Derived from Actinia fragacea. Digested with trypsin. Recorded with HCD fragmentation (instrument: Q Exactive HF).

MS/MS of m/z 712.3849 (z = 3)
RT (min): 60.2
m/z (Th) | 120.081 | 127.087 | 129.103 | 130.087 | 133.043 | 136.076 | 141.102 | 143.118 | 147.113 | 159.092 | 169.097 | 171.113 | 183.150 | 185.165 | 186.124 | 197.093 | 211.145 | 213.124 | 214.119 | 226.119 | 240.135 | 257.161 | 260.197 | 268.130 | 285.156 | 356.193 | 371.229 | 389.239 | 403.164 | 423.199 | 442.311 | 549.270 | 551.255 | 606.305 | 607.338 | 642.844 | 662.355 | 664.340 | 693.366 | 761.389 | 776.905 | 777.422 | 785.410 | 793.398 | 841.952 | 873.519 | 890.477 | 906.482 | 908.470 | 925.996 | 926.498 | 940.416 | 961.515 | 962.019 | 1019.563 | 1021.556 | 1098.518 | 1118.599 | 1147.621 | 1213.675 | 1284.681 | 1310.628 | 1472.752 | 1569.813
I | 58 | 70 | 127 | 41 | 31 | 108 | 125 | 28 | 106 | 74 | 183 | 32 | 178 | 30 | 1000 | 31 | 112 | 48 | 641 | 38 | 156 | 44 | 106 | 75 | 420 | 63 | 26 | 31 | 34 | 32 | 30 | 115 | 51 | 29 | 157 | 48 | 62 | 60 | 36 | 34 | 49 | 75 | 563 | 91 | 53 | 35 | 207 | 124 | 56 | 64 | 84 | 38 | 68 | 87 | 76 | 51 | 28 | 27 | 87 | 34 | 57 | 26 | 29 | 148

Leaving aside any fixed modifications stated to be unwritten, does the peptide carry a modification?
Yes, this peptide has carbamidomethylation on C16.

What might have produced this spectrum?
- NVAAPLPSTHQILMIC(+57.02)ELK, 0.99

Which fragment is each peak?
y1-H2O+ (129.10), y1-NH3+ (130.09), immonium C(cam) (133.04), int AP-CO (141.10), int VA-CO (143.12), y1+ (147.11), int AP (169.10), int VA (171.11), int PL-CO (183.15), a2+ (186.12), b2-NH3+ (197.09), int PL (211.15), b2+ (214.12), int AAP (240.14), a3+ (257.16), y2+ (260.20), b3-NH3+ (268.13), b3+ (285.16), b4+ (356.19), y3-H2O+ (371.23), y3+ (389.24), int IC(+57.02)E (403.16), int PSTH (423.20), y4+ (549.27), int PSTHQ (551.26), y10++ (642.84), y5+ (662.36), int PSTHQI (664.34), y11++ (693.37), y13++ (785.41), y6+ (793.40), y14++ (841.95), y15++ (890.48), y7+ (906.48), y16++ (926.00), y16++ 13C (926.50), y17++ (961.52), y17++ 13C (962.02), y8+ (1019.56), y9+ (1147.62), y10+ (1284.68), y12+ (1472.75), y13+ (1569.81)

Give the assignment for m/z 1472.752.
The annotation at m/z 1472.752 is y12+, which stands for the last 12 residues (STHQILMICELK), charge 1+.